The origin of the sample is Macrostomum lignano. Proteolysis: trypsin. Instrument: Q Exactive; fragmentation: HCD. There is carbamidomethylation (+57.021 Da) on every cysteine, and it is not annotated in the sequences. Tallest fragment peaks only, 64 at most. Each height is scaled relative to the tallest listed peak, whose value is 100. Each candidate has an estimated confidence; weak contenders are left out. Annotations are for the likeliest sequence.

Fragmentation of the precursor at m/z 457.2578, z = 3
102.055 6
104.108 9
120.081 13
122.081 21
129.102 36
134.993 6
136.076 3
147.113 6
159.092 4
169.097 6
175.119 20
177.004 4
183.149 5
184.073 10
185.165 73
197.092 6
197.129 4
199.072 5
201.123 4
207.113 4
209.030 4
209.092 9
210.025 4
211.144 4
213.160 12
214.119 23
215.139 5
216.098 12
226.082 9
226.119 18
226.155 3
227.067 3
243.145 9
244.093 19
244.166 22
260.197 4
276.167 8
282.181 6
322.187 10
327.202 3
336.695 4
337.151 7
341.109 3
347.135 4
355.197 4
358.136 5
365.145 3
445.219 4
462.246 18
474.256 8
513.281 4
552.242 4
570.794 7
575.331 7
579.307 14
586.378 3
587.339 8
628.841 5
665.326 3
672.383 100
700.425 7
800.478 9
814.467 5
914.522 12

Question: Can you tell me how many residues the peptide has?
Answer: Its length is 11 residues.

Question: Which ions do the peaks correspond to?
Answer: E immonium at 102.055, W immonium at 159.092, y1 at 175.119, int. PI-CO at 183.149, a2 at 185.165, int. PI at 211.144, b2 at 213.160, int. VN at 214.119, int. NE-CO at 216.098, int. NE-H2O at 226.082, int. KP at 226.155, int. NK at 243.145, int. NE at 244.093, y2 at 276.167, b3 at 327.202, y5^2 at 336.695, int. NEN at 358.136, y3-NH3 at 445.219, y3 at 462.246, y8-H2O^2 at 513.281, y9-NH3^2 at 570.794, y4 at 575.331, y9^2 at 579.307, y10^2 at 628.841, y5 at 672.383, y6 at 800.478, y7 at 914.522

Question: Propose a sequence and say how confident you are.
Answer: LVNENKPIWTR 99%

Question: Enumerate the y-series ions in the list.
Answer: y1, y2, y3, y4, y5, y6, y7, y9 and y10.

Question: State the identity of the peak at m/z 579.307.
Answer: The signal at m/z 579.307 is annotated y9^2: the last 9 residues (NENKPIWTR), charge 2+.

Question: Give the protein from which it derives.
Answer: HATPase_c domain-containing protein (A0A1I8IB98), residues 335 to 345 (not unique: other genes encoding it, 11).

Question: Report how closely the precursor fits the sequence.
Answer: The error is +0.1 ppm, given a calculated m/z of 457.2577.